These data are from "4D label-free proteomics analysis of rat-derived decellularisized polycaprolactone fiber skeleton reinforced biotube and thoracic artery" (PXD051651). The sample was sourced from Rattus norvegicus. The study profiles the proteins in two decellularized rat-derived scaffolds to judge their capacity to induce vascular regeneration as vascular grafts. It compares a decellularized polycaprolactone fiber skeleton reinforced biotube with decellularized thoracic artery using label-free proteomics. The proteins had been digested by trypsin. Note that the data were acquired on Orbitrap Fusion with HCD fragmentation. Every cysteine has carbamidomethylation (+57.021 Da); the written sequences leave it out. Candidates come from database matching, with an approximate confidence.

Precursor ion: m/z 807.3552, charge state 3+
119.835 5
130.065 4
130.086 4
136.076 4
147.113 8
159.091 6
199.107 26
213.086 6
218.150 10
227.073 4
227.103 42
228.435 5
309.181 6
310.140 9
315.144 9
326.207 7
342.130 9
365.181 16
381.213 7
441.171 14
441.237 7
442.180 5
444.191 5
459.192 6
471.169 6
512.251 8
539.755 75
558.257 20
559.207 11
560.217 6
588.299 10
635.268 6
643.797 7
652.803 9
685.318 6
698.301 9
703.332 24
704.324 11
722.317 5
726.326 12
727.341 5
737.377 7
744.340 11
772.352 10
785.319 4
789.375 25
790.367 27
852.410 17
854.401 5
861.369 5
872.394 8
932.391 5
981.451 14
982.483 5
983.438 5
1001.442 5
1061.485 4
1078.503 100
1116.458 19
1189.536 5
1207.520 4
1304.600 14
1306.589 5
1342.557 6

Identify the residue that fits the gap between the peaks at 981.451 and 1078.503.
The gap equals 97.052 and corresponds to proline (P), which has a residue mass of 97.053.

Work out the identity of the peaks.
130.086 [y1-NH3], 136.076 [Y immonium], 147.113 [y1], 159.091 [W immonium], 199.107 [a2], 213.086 [internal DP], 218.150 [y2], 227.103 [b2], 310.140 [b3-H2O], 315.144 [internal WQ], 342.130 [internal EDP], 381.213 [y3], 459.192 [b4], 471.169 [internal EDPE], 539.755 [y9^2+], 558.257 [b5], 643.797 [y11-H2O^2+], 652.803 [y11^2+], 698.301 [internal PEDENL], 726.326 [b6-H2O], 737.377 [y6], 744.340 [b6], 852.410 [y7], 872.394 [b7], 981.451 [y8], 983.438 [b8-H2O], 1001.442 [b8], 1061.485 [y9-NH3], 1078.503 [y9], 1116.458 [b9], 1189.536 [y10-H2O], 1304.600 [y11], 1342.557 [b11]

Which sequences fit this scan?
EPTMVWQEDPEPEDENLYAK
Estimated probability: 0.98
Also possible: none